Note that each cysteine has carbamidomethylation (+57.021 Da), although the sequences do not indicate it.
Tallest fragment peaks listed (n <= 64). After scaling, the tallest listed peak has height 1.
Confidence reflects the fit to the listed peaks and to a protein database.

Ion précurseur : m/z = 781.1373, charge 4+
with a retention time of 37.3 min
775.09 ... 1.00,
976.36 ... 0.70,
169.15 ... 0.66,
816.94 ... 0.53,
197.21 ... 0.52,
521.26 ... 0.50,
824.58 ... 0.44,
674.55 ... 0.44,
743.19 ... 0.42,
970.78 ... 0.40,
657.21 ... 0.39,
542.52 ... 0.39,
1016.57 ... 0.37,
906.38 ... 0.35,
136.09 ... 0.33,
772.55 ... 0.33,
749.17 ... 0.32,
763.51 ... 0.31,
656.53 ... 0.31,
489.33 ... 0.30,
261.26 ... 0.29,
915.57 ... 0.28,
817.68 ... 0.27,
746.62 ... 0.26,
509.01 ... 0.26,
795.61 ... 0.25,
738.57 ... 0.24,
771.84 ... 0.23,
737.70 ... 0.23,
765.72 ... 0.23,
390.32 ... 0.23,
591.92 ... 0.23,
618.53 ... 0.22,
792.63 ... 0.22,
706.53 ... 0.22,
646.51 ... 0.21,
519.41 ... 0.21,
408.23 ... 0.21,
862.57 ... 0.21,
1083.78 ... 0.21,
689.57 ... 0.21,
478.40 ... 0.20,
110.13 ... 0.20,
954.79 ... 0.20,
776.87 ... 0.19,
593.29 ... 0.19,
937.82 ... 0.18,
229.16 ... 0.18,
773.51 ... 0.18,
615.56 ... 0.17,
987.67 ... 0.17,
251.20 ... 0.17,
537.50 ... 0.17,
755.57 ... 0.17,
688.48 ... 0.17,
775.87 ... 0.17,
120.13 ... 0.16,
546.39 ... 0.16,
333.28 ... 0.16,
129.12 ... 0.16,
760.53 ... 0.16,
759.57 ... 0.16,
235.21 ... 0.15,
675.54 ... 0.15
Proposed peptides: {"PVVQIHPPSGAVEYVGNM[Oxidation]TLTCHVEGGTR": 0.99}
PTMs: oxidation on M18
Monoisotopic mass: 3120.5121 Da
Bonds covered: 17 of 28
Measured neutral mass: 3120.520 Da
Residues whose order the peaks leave open: P1-V2, V3-I5, P7-S9, G10-A11, G16-N17, M18-L20, G27-R29
Matched peaks:
- 110.13: Imm-H
- 136.09: Imm-Y
- 169.15: a2
- 197.21: b2
- 333.28: y3
- 390.32: y4
- 478.40: b9^2+
- 509.01: y9^2+
- 519.41: y5
- 537.50: b5
- 542.52: b11^2+
- 591.92: b12^2+
- 618.53: y6
- 646.51: a6
- 656.53: b13^2+ or b6-18
- 674.55: b6
- 675.54: b6 iso1
- 689.57: y12^2+
- 755.57: y7
- 775.09: y14^2+
- 776.87: prec-18^4+
- 816.94: y23^3+
- 824.58: y15^2+
- 906.38: y16^2+
- 915.57: y8
- 970.78: y17^2+
- 1016.57: y9
- 1083.78: b11

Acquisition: Sample details: run type: standard; material: synthetic tryptic peptide pool. Fragmentation: HCD; instrument: Orbitrap Fusion ETD. Expect fragment mass errors of up to 0.5 m/z. The sample consists of synthetic peptides.